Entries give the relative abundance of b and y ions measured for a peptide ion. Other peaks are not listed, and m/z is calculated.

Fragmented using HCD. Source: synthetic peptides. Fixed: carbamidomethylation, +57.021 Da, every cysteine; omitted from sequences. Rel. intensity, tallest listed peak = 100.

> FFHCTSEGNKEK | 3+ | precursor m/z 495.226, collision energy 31
147.113 21 y1+
276.155 9 y2+
288.161 14 y5++
295.144 8 b2+
404.250 7 y3+
432.203 15 b3+
526.737 26 y9++
575.315 46 y5+
595.267 100 y10++
668.801 39 y11++
693.281 9 b5+
704.357 23 y6+
791.389 15 y7+
892.437 12 y8+
1052.468 14 y9+

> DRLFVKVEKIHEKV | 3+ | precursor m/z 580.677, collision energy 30
118.086 100 y1+
246.181 60 y2+
272.135 7 b2+
375.224 22 y3+
385.219 20 b3+
429.763 44 b7++
441.756 13 y7++
491.290 34 y8++
494.285 23 b8++
512.283 32 y4+
532.288 39 b4+
558.332 34 b9++
614.874 20 b10++
625.367 24 y5+
631.356 90 b5+
683.404 68 b11++
734.948 10 y12++
747.925 91 b12++
753.462 26 y6+
759.451 63 b6+
811.972 19 b13++
882.504 39 y7+
981.573 17 y8+
987.562 11 b8+

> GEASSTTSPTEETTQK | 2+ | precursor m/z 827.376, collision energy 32
147.113 9 y1+
187.071 34 b2+
258.108 24 b3+
345.140 13 b4+
376.219 10 y3+
477.267 17 y4+
606.309 16 y5+
735.352 7 y6+
933.452 100 y8+
1020.484 70 y9+
1121.532 48 y10+
1222.580 38 y11+
1309.612 32 y12+

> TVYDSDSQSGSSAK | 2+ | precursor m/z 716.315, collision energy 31
147.113 6 y1+
201.123 69 b2+
305.182 4 y3+
364.187 4 b3+
449.235 9 y5+
536.267 15 y6+
616.257 17 y12++
664.326 4 y7+
751.358 22 y8+
866.385 18 y9+
953.417 52 y10+
1068.444 41 y11+
1231.507 100 y12+